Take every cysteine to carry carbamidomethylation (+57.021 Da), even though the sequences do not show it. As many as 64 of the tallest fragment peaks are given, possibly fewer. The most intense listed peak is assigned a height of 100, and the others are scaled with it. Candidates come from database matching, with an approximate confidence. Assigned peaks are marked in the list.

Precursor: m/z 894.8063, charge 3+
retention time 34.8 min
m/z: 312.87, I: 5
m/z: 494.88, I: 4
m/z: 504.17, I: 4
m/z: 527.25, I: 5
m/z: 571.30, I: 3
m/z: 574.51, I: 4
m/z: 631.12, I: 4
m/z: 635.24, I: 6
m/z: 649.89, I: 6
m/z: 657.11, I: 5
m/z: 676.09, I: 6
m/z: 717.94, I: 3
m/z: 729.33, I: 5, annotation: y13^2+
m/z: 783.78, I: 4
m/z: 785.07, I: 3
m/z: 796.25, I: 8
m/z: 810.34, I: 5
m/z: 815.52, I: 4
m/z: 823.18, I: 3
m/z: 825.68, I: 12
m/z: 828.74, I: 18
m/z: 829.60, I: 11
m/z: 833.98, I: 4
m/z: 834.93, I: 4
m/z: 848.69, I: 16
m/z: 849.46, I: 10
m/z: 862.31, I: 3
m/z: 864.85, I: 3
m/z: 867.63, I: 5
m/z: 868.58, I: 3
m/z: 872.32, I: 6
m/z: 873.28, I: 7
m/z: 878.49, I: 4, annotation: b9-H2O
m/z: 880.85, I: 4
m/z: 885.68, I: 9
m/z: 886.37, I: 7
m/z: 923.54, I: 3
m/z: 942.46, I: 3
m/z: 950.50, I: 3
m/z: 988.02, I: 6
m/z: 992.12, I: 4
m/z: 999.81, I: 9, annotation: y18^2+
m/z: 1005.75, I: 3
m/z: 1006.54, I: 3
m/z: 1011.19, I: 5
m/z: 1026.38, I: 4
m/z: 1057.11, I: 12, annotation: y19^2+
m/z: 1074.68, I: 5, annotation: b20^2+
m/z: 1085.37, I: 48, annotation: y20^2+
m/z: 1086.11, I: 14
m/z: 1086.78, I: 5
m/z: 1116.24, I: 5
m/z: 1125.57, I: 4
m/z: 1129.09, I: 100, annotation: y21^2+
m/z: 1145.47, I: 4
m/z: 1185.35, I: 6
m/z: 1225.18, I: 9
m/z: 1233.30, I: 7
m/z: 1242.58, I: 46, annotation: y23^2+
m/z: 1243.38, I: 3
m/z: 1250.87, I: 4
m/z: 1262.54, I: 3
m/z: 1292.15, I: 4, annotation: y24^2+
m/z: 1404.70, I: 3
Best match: VVNISGNPDESIPVQKDLLETASEK (0.99)
Mods: none
Molecular formula: C115H192N30O43
Mass error: +7.9 ppm
Share of listed intensity explained: 43%
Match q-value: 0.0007
Neutral mass: 2681.397 Da
Order not fixed by the main ion series: N3-I4, P8-I12, P13-E20, T21-K25

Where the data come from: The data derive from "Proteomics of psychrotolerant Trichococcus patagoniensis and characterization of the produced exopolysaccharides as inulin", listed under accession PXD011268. Biological source: Trichococcus patagoniensis. Conditions of this sample: strain: DSM 18806T; material: cells; treatment: growth at 0 °C; extract: French press lysate, in-gel tryptic digest; fraction: gel slice b. Protease for the digest: trypsin. Fragmentation by CID; spectra measured on LTQ Orbitrap. Fragment tolerance: 0.5 m/z.